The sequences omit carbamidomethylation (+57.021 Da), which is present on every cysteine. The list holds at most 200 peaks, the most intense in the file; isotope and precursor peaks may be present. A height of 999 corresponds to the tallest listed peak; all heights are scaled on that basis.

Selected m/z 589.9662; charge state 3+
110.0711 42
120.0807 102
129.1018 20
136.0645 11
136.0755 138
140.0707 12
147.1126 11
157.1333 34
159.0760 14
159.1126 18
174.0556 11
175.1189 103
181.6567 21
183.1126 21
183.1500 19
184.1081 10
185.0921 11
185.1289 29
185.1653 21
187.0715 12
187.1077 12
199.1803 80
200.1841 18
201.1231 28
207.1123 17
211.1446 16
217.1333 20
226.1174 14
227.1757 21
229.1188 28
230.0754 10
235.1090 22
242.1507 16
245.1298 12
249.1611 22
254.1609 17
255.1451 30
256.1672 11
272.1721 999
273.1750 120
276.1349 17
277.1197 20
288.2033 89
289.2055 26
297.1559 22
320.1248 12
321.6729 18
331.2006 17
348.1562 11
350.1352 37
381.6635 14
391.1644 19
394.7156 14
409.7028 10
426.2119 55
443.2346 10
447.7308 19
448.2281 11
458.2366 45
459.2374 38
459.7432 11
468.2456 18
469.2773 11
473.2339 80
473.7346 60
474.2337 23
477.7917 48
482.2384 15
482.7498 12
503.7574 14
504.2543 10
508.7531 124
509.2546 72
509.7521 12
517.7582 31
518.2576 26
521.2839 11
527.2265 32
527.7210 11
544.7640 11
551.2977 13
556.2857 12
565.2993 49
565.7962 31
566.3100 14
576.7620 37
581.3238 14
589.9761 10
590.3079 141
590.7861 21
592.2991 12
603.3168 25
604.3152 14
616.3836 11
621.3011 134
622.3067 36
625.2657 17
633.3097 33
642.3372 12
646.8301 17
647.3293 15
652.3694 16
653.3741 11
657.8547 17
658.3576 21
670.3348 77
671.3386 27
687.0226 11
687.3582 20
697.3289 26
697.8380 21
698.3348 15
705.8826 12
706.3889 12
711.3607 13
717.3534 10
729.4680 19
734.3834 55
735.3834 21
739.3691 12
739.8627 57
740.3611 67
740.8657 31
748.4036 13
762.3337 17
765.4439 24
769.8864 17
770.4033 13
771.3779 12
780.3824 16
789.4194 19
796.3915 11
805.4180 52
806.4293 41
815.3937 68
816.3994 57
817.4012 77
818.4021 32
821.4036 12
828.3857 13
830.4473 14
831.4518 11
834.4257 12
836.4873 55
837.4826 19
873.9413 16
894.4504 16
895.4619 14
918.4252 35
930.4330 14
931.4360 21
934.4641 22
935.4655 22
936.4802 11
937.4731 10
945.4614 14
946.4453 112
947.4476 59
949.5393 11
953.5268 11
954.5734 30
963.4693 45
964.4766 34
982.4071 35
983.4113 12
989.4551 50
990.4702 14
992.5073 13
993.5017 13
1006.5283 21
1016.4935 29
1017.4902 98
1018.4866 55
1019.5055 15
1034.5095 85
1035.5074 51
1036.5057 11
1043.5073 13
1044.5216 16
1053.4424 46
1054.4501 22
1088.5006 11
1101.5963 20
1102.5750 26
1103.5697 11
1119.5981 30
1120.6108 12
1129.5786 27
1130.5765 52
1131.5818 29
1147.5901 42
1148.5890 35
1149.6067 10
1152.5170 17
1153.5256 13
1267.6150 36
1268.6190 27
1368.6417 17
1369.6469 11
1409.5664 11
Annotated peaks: y1 +R = 175.1189, y2 +P = 272.1721, y4 +AD = 458.2366, y5 +Y = 621.3011, y6 +L = 734.3834, y7 +A = 805.4180, y8 +E = 934.4641, y13++ = 769.8864, b4 = 443.2346, b6 +PF = 687.3582, b7 +F = 834.4257, b8 +E = 963.4693, b8++ = 482.2384, b9 +A = 1034.5095, b9++ = 517.7582, b10 +L = 1147.5901, y2-H2O = 254.1609, y2-NH3 = 255.1451, y6-NH3 = 717.3534, b4-NH3 = 426.2119, b6-NH3 = 670.3348, b7-NH3 = 817.4012, b8-H2O = 945.4614, b8-NH3 = 946.4453, b8-H2O++ = 473.2339, b9-H2O = 1016.4935, b9-H2O++ = 508.7531, b10-H2O = 1129.5786, b10-H2O++ = 565.2993, b11-H2O++ = 646.8301, b13-H2O++ = 739.8627, a7 = 806.4293, a10 = 1119.5981, int AL-CO = 157.1333, int TG = 159.0760, int AL = 185.1289, int AD = 187.0715, int YA-CO = 207.1123, int PF-CO = 217.1333, int YA = 235.1090, int PF = 245.1298, int FE = 277.1197, int FEA = 348.1562, int YAD = 350.1352, Imm-F = 120.0807, Imm-Y = 136.0755, y2 isotope = 273.1750, b8-H2O++ isotope = 473.7346, b8-H2O++ 2nd isotope = 474.2337, b9-H2O++ isotope = 509.2546, b9-H2O++ 2nd isotope = 509.7521, b9++ isotope = 518.2576, b10-H2O++ isotope = 565.7962, y5 isotope = 622.3067, b11-H2O++ isotope = 647.3293, b6-NH3 isotope = 671.3386, y6 isotope = 735.3834, b13-H2O++ isotope = 740.3611, b13-H2O++ 2nd isotope = 740.8657, b7-NH3 isotope = 818.4021, y8 isotope = 935.4655, b8-NH3 isotope = 947.4476, b8 isotope = 964.4766, b9 isotope = 1035.5074, b9 2nd isotope = 1036.5057, a10 isotope = 1120.6108, b10 isotope = 1148.5890
Top candidate: QTGRPFFEALYADPR
Confidence in the match: confident, 99%
Chemical formula: C81H118N22O23 | Calculated mass: 1766.8740 Da | Error: +1.6 ppm | Explained intensity: 57% | Bond coverage: 10 of 14 | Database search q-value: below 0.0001 | Protein: Probable methyltransferase/methylase (Rv0567, O53764) | Position in protein: 129-143 | Taxon: Mycobacterium tuberculosis
Probable co-eluting peptide: GDGLALALSYAK, charge 2, m/z 589.82; its peaks: y1 = 147.1126, b3 = 230.0754, y4 = 468.2456, y6 = 652.3694, y8 = 836.4873

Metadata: The sample material stems from Mycobacterium tuberculosis H37Rv. Enzymatic digestion was performed using trypsin. MS used: Orbitrap Eclipse.